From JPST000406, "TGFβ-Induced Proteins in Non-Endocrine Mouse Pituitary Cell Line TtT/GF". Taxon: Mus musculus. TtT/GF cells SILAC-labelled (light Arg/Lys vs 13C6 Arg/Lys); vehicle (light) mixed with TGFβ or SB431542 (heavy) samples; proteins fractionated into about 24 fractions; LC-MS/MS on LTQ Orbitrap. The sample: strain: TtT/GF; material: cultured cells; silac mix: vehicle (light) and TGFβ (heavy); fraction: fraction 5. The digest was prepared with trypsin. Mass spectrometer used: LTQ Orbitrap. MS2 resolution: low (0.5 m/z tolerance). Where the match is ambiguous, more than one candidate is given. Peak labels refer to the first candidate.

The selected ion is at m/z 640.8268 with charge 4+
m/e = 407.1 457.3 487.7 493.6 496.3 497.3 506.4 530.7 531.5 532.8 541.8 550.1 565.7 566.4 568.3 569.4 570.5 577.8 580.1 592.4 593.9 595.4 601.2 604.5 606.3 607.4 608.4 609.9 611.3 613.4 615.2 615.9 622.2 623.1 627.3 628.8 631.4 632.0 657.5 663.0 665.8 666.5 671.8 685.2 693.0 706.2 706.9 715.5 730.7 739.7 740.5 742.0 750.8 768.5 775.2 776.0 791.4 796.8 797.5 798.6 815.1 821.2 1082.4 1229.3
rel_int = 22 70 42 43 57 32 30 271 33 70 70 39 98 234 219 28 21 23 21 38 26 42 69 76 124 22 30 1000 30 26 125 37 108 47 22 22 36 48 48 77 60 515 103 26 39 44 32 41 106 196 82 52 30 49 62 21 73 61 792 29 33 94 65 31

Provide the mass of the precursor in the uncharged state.
2559.278 Da; that is (m/z − 1.00728) times 4.

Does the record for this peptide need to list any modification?
Yes. Reportable: carbamidomethylation on C9, a heavy SILAC label on K20 and a heavy SILAC label on R23.

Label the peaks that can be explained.
| m/z | ion |
|---|---|
| 530.7 | y9++ |
| 566.4 | y10++ |
| 606.3 | b11-H2O++ |
| 609.9 | y11++ |
| 615.2 | b11++ |
| 666.5 | y12++ |
| 671.8 | b12++ |
| 715.5 | b13++ |
| 730.7 | y19+++ or y13-H2O++ |
| 739.7 | y13++ |
| 797.5 | y21+++ |
| 821.2 | y22+++ |
| 1082.4 | b10 |

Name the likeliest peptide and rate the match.
1) VASILHDDC[+57.0215]AFLSAFGDLSK[+6.0201]PER[+6.0201] (confidence 99%)

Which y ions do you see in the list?
y9, y10, y11, y12, y13, y21 and y22.

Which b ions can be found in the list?
b10, b11, b12 and b13.

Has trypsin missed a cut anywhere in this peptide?
Zero missed sites.

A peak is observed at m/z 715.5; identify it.
m/z 715.5 represents b13++, namely the first 13 residues (VASILHDDCAFLS), charge 2+.